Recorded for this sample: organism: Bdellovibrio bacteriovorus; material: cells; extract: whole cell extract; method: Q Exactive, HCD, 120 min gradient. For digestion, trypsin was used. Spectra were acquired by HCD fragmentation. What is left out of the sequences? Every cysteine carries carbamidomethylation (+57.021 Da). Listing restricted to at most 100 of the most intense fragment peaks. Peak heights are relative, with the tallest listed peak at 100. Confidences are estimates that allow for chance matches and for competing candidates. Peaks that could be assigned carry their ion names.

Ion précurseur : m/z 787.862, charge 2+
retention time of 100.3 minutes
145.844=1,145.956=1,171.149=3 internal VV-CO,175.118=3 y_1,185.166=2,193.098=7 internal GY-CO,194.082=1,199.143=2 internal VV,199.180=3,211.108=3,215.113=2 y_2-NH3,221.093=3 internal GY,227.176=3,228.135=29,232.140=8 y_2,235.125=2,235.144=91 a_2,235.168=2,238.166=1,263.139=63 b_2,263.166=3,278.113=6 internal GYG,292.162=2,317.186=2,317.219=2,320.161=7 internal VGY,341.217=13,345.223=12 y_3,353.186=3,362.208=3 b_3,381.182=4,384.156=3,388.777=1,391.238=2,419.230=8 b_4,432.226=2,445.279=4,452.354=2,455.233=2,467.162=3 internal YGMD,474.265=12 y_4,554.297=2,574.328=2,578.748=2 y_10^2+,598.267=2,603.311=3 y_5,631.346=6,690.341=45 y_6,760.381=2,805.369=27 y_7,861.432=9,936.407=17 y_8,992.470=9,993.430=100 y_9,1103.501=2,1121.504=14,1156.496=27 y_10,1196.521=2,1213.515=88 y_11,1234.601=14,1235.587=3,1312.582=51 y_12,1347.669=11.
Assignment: YVVGYGMDSEELGR
P(correct): 85%
Alternative assignments: YVVGYGMDSEEIGR (10%)
The I/L forms fit the peaks equally well.
Modifications: none; Calculated monoisotopic mass: 1573.7083 Da; Matched intensity: 78%; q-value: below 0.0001; Measured neutral mass: 1573.709 Da
Probably mixed in: VQIIEMTEGEGAGIK [z=2] - b_2 228.135, y_3 317.219, b_3 341.217, y_5 445.279, y_8 760.381, y_9 861.432, y_10 992.470, y_12 1234.601